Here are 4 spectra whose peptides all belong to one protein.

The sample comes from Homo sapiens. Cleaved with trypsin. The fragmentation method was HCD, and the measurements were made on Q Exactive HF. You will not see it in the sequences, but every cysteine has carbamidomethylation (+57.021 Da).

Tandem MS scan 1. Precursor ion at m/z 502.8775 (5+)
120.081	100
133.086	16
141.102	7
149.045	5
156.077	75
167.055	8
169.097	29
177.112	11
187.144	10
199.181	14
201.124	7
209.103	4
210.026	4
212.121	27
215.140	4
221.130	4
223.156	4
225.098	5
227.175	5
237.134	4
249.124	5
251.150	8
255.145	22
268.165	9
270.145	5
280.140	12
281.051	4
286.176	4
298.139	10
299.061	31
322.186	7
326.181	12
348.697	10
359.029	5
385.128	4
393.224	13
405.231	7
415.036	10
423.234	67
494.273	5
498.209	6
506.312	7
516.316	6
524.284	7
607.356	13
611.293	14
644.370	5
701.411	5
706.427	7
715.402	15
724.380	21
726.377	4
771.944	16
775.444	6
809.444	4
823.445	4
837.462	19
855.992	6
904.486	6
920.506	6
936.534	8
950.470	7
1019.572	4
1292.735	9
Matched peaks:
- 156.08: y1
- 255.15: y2
- 326.18: y3
- 423.23: y4
- 212.12: y4(2+)
- 524.28: y5
- 227.18: b2
- 611.29: b5
- 724.38: b6
- 837.46: b7
- 936.53: b8
- 1292.74: b12
- 715.40: b13(2+)
- 771.94: b14(2+)
- 855.99: b16(2+)
- 920.51: b17(2+)
- 237.13: y2-18
- 950.47: y9-18
- 1019.57: b9-18
- 199.18: a2
- 141.10: int PA-28
- 169.10: int PA
- 187.14: int TL-28
- 201.12: int LS
- 209.10: int AH
- 215.14: int TL
- 221.13: int FT-28
- 223.16: int HL-28
- 225.10: int SH
- 249.12: int FT
- 251.15: int HL
- 268.17: int PAV
- 270.15: int TPA
- 280.14: int AAH
- 286.18: int TLA
- 298.14: int PAE
- 322.19: int AHL
- 385.13: int SHC
- 393.22: int LAAH
- 498.21: int LSHC
- 120.08: immonium F
Proposed peptide: LLSHCLLVTLAAHLPAEFTPAVH - 0.99

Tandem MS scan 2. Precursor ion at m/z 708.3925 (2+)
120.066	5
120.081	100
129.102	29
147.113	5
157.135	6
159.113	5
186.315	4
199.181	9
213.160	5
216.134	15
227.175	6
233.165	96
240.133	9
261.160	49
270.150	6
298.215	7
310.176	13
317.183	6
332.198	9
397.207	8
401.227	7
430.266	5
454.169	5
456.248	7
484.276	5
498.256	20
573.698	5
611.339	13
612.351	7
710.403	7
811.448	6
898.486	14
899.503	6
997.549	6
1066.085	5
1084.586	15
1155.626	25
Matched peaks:
- 310.18: y2
- 397.21: y3
- 498.26: y4
- 611.34: y5
- 710.40: y6
- 811.45: y7
- 898.49: y8
- 997.55: y9
- 1084.59: y10
- 1155.63: y11
- 261.16: b2
- 332.20: b3
- 233.17: a2
- 213.16: int VL
- 216.13: int SK
- 317.18: int TSK
- 430.27: int LTSK
- 120.08: immonium F
Proposed peptide: FLASVSTVLTSKY - 0.99

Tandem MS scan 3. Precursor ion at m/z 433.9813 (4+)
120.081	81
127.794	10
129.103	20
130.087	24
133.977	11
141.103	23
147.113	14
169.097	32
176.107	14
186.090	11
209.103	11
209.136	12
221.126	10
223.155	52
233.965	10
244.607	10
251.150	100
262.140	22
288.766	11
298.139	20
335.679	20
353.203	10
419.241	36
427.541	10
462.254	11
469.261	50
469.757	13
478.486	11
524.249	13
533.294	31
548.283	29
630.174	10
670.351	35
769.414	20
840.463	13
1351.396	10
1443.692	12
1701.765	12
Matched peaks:
- 147.11: y1
- 262.14: y2
- 462.25: y4
- 533.29: y5
- 670.35: y6
- 335.68: y6(2+)
- 769.41: y7
- 840.46: y8
- 469.26: y9(2+)
- 251.15: b2
- 419.24: b4
- 548.28: b5
- 129.10: y1-18
- 130.09: y1-17
- 223.16: a2
- 141.10: int PA-28
- 169.10: int PA
- 209.10: int HA
- 298.14: int PAE
- 120.08: immonium F
Proposed peptide: HLPAEFTPAVHASLDK - 0.99

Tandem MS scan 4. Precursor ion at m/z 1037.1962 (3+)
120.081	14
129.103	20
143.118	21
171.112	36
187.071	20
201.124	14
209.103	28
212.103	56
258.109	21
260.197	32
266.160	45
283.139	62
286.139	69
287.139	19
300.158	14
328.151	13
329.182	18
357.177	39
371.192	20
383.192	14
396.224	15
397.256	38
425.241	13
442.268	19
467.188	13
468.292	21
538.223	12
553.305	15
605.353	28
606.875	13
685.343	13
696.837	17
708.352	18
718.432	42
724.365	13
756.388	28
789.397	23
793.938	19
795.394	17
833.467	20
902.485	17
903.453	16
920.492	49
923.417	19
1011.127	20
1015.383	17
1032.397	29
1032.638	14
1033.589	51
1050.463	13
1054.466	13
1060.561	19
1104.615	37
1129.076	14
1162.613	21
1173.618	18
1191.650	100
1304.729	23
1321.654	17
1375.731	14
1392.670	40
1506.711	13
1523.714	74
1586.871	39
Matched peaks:
- 260.20: y2
- 397.26: y3
- 468.29: y4
- 605.35: y5
- 718.43: y6
- 833.47: y7
- 920.49: y8
- 1033.59: y9
- 1104.62: y10
- 1191.65: y11
- 1304.73: y12
- 1586.87: y15
- 793.94: y15(2+)
- 171.11: b2
- 286.14: b3
- 357.18: b4
- 685.34: b7
- 756.39: b8
- 1162.61: b12
- 1392.67: b14
- 696.84: b14(2+)
- 1523.71: b15
- 1321.65: b26(2+)
- 902.49: y8-18
- 903.45: y8-17
- 1173.62: y11-18
- 553.31: b6-18
- 1506.71: b15-17
- 143.12: a2
- 329.18: a4
- 187.07: int AD
- 201.12: int LS
- 209.10: int AH
- 212.10: int PN
- 258.11: int ADA
- 266.16: int HK
- 283.14: int PNA
- 371.19: int ADAL
- 396.22: int PNAL
- 467.19: int HVDD
Proposed peptide: VADALTNAVAHVDDMPNALSALSDLHAHKL - 0.99

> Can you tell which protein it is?
Hemoglobin subunit alpha (HBA1, P69905).

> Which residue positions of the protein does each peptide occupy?
VADALTNAVAHVDDMPNALSALSDLHAHKL (63-92), LLSHCLLVTLAAHLPAEFTPAVH (101-123), HLPAEFTPAVHASLDK (113-128), FLASVSTVLTSKY (129-141).

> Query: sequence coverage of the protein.
The covered part amounts to 71 of 142 residues (50%).